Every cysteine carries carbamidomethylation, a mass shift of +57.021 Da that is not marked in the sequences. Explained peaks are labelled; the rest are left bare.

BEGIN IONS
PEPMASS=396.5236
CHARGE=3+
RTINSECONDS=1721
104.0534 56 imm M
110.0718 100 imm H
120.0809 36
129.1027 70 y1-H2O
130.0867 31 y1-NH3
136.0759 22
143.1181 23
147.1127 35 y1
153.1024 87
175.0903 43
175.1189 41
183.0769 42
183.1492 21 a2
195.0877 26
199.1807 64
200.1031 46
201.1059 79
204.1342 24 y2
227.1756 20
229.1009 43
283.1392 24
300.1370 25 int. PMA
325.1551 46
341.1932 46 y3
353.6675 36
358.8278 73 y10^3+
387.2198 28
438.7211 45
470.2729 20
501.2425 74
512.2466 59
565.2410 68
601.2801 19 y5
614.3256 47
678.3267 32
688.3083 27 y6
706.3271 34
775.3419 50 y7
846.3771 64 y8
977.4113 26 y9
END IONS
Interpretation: LPMASSMEHGK [0.99]
PTMs: none; Chemical formula: C49H82N14O16S2; Calculated monoisotopic mass: 1186.5475 Da; Error: +1.3 ppm; Share of listed intensity explained: 38%; Backbone bonds with an ion: 9 of 10; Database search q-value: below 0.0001; Taxon: Homo sapiens; Measured neutral mass: 1186.549 Da; Stretches of unproven order: M7-E8

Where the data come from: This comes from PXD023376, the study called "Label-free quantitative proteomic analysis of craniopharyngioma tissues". The sample originates from Homo sapiens. Sample details: material: tumor tissue; clinical group: papillary craniopharyngioma. Protein digestion was performed with trypsin. The instrument in this experiment was Q Exactive Plus; ions were fragmented by HCD.